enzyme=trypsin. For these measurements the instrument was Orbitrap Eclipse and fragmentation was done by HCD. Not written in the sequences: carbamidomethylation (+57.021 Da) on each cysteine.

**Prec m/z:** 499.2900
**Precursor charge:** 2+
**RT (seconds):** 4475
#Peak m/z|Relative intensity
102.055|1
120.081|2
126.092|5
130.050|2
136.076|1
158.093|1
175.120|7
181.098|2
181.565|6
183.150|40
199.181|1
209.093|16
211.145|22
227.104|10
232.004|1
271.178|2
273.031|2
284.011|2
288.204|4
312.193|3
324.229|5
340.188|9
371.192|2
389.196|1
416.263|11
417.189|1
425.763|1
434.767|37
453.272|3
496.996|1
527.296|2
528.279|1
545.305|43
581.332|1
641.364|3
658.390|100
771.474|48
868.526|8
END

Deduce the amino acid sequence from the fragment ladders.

Precursor m/z 499.2900, charge 2+, neutral mass 996.565 Da.

y series, read from the C-terminus, starting from water plus a proton (19.018):
y1 175.120: +156.102 = R
y2 288.204: +113.084 = L/I
y3 416.263: +128.059 = Q
y4 545.305: +129.042 = E
y5 658.390: +113.085 = L/I
y6 771.474: +113.084 = L/I
y7 868.526: +97.052 = P
From the last y ion to the whole peptide (MH+): 129.05 = a mass that would fit E

b series from the N-terminal end, starting value H+ (1.007):
b1 130.050: +129.043 = a mass that would fit E
b2 227.104: +97.054 = P
b3 340.188: +113.084 = L/I
b4 453.272: +113.084 = L/I

Partial sequence: [129.043]PLLEQLR. L stands for leucine or isoleucine, which have the same mass.

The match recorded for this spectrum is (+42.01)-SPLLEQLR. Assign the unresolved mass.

The gap of 129.043 is (+42.01)-S, calculated 129.043.
Its calculated mass is 996.560 Da, and the precursor gives 996.565.

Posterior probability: 0.90
Identified fragments: y1+ (175.120), y2+ (288.204), y3+ (416.263), y4+ (545.305), y5+ (658.390), y6+ (771.474), y7+ (868.526), y7++ (434.767), b1+ (130.050), b2+ (227.104), b3+ (340.188), b4+ (453.272), y1-NH3+ (158.093), y2-NH3+ (271.178), y4-H2O+ (527.296), y4-NH3+ (528.279), y5-NH3+ (641.364), y7-H2O++ (425.763), b2-H2O+ (209.093), a1+ (102.055), a3+ (312.193), int(PL-CO) (183.150), int(PL) (211.145), int(PLL) (324.229), int(LEQ) (371.192), int(PLLEQ) (581.332)